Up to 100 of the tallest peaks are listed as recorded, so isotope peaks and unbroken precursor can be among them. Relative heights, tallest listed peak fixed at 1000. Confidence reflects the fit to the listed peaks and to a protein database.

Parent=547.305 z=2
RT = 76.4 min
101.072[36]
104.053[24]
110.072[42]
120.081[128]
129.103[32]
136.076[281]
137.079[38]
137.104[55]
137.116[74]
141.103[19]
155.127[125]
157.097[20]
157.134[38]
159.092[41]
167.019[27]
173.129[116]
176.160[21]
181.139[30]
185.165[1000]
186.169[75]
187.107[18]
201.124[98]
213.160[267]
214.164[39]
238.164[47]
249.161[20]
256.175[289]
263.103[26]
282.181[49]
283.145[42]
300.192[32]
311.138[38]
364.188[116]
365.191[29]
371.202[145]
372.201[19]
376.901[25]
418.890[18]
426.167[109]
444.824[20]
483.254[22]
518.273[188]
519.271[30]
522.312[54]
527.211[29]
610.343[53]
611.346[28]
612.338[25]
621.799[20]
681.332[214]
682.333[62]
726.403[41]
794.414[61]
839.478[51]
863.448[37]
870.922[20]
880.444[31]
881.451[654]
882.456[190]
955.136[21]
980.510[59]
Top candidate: LVSLYFDTK[Label:13C(6)15N(2)]
Confidence: 99%
Theoretical neutral mass: 1092.5947 Da
Matched intensity: 83%
Organism: Homo sapiens
Measured neutral mass: 1092.595 Da
Order not fixed by the main ion series: L1-V2
Peak assignments: 185.165 a2; 881.451 y7; 256.175 y2; 136.076 imm(Y); 213.160 b2; 681.332 y5; 882.456 y7 M+1; 518.273 y4; 371.202 y3; 120.081 imm(F); 155.127 y1; 173.129 int. SL-28; 364.188 int. SLY; 426.167 int. YFD; 201.124 int. SL; 186.169 a2 M+1; 137.116 y1-18; 682.333 y5 M+1; 794.414 y6; 282.181 b3-18; 238.164 y2-18; 283.145 int. YF-28; 214.164 b2 M+1; 137.079 imm(Y) M+1; 311.138 int. YF; 863.448 y7-18; 300.192 b3; 365.191 int. SLY M+1; 527.211 int. YFDT; 263.103 int. FD; 187.107 int. VS

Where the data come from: Species: Homo sapiens. Conditions of this sample: strain: SNU-1; material: cells; health: stomach cancer; fraction: fraction 7. The enzyme used for digestion was trypsin. Fragmentation was carried out by HCD, with Q Exactive as the instrument.